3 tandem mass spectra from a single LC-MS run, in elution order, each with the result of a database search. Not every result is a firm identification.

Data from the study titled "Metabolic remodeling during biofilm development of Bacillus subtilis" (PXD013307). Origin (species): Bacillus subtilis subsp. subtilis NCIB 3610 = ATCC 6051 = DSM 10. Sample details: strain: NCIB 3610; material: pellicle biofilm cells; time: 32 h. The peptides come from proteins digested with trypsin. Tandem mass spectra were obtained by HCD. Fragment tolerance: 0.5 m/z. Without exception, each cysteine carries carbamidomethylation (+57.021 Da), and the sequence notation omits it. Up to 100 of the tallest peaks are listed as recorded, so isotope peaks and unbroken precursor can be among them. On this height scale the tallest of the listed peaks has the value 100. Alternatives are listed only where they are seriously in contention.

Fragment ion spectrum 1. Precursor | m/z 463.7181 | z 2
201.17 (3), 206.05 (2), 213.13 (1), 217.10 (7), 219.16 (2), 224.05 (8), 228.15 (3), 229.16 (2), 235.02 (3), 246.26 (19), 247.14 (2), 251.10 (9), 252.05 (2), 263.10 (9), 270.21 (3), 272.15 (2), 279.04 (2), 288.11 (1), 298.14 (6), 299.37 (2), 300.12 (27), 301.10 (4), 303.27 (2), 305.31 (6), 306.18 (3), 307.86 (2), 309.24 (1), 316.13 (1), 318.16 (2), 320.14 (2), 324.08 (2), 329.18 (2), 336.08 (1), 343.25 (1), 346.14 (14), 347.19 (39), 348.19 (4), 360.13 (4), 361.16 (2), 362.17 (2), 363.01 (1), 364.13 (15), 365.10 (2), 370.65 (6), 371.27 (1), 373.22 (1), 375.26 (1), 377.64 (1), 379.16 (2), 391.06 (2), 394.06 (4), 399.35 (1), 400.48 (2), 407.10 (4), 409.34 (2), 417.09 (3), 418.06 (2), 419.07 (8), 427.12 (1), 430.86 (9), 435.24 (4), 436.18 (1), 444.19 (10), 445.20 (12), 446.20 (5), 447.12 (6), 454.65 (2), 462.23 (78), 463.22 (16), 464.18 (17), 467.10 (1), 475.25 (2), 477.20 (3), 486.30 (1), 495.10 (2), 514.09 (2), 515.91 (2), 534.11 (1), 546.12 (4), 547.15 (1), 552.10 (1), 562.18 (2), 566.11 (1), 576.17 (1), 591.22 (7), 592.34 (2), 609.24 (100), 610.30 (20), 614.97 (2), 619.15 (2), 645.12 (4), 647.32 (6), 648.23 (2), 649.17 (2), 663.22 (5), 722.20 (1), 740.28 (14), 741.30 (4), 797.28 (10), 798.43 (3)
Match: EGMFDTVK, favoured
Annotation: y2-H2O = 228.15, y2 = 246.26, b3-H2O = 300.12, b3 = 318.16, y3-H2O = 329.18, y3 = 347.19, y4-H2O = 444.19, y4-NH3 = 445.20, y4-NH3 13C = 446.20, b4-H2O = 447.12, y5-H2O = 591.22, y5-H2O 13C = 592.34, y5 = 609.24, y5 13C = 610.30, b6-H2O = 663.22, y6 = 740.28, y6 13C = 741.30, y7 = 797.28, y7 13C = 798.43

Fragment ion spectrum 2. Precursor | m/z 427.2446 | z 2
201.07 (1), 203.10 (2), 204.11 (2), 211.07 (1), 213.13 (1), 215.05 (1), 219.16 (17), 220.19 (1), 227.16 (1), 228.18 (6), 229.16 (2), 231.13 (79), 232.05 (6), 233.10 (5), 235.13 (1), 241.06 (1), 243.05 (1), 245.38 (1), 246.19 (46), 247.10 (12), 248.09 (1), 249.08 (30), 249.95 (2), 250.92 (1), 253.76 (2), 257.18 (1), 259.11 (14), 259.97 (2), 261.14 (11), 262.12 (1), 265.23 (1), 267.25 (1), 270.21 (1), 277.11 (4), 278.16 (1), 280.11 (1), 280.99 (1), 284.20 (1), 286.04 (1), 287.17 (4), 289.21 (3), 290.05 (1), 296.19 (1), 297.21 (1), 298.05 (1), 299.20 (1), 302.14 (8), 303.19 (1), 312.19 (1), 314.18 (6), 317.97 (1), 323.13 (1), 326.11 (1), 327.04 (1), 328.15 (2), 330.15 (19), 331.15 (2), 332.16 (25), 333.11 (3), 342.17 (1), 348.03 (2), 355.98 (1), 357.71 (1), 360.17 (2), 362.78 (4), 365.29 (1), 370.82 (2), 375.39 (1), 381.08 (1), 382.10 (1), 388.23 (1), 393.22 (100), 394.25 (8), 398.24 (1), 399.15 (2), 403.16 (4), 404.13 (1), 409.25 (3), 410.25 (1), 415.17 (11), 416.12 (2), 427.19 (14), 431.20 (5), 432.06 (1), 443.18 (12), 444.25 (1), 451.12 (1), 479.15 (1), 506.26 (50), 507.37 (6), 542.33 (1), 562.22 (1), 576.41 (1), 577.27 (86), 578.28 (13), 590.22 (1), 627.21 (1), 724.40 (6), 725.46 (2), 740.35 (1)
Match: EFALFVK, probable
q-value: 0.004
Annotation: y2-H2O = 228.18, y2 = 246.19, a2 = 249.08, y4++ = 253.76, b2-H2O = 259.11, b2 = 277.11, y5++ = 289.21, b3-H2O = 330.15, y6++ = 362.78, y3 = 393.22, y3 13C = 394.25, b4-H2O = 443.18, b4-H2O 13C = 444.25, y4 = 506.26, y4 13C = 507.37, y5 = 577.27, y5 13C = 578.28, y6 = 724.40, y6 13C = 725.46

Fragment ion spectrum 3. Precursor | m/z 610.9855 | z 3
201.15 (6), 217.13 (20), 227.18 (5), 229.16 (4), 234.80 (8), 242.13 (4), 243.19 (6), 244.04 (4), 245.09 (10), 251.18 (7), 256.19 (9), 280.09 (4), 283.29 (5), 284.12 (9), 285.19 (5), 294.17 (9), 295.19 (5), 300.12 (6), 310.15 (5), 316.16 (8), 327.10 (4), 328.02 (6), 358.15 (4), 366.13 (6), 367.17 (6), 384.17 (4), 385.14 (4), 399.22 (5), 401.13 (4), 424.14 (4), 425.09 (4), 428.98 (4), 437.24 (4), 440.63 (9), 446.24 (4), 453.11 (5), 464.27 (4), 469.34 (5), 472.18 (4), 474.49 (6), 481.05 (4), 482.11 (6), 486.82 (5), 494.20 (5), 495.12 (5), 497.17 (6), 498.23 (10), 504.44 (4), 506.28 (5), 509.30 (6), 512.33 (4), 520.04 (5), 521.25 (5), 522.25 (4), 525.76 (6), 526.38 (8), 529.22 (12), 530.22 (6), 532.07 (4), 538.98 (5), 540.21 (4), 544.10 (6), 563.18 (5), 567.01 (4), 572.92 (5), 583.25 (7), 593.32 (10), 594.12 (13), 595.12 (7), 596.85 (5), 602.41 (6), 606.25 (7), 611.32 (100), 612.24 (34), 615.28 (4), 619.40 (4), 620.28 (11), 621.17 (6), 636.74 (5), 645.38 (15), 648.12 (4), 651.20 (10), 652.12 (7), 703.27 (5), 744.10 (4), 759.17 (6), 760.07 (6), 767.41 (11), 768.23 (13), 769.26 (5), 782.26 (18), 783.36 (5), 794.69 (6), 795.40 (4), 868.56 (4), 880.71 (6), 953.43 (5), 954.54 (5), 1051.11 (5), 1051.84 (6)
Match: unknown